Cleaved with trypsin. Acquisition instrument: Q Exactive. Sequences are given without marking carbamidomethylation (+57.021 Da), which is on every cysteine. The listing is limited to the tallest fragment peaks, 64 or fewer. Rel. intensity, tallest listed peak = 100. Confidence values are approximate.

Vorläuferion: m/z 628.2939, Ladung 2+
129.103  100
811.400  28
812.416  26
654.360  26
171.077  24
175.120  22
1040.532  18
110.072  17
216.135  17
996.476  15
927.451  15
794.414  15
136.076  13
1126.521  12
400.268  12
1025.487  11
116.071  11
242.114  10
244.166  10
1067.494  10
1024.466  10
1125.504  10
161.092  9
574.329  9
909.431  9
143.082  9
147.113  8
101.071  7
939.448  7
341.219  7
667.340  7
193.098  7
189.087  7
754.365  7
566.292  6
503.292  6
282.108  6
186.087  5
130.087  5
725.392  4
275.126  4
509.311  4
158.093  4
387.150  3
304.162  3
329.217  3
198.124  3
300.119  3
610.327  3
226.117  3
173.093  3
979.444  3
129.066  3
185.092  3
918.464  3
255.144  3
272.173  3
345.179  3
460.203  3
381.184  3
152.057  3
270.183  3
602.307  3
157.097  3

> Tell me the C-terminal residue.
Arginine (R)

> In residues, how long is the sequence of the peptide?
Residue count: 12.

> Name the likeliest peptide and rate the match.
STAGQGSTYVER 0.90

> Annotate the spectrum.
  101.071 immonium Q
  136.076 immonium Y
  158.093 y1-NH3
  161.092 a2
  171.077 b2-H2O
  175.120 y1
  189.087 b2
  242.114 b3-H2O
  304.162 y2
  566.292 y4
  667.340 y5
  754.365 y6
  811.400 y7
  939.448 y8
  979.444 y9-NH3
  996.476 y9
  1067.494 y10

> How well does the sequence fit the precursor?
Calculation gives m/z 628.2993, hence an error of -8.6 ppm.

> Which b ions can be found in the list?
b2.